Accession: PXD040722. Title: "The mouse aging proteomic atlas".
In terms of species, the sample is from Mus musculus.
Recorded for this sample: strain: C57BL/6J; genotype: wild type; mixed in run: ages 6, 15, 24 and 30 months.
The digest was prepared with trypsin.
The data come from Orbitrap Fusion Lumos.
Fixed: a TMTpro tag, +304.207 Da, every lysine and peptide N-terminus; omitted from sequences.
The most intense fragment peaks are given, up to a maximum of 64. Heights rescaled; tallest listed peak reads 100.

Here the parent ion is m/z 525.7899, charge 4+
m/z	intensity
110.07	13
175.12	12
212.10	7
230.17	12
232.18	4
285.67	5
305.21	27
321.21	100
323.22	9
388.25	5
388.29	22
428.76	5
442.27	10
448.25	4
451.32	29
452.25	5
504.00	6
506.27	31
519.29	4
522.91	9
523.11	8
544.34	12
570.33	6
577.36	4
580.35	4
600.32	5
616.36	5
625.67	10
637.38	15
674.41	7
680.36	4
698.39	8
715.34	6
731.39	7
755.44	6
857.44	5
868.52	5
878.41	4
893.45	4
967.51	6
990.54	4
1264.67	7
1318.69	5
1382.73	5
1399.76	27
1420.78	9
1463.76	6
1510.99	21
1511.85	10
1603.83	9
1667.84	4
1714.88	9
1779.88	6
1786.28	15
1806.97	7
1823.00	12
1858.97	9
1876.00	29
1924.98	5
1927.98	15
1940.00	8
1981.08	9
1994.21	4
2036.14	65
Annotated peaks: [(305.21, "cleaved tag"), (451.32, "y1+"), (452.25, "b1+"), (616.36, "b3-CH4SO+"), (637.38, "y3+"), (680.36, "b3+"), (1264.67, "y8+"), (1399.76, "b9-CH4SO+"), (1420.78, "y9+"), (1463.76, "b9+")]
Proposed sequence: M[Oxidation]IDRNLREDGEK (prob. 0.90)
Modified residues: oxidation on M1
Elemental formula: C75[13C]14H152N22[15N]4O29S
Matched intensity: 18%
Cleavages seen: 5 of 11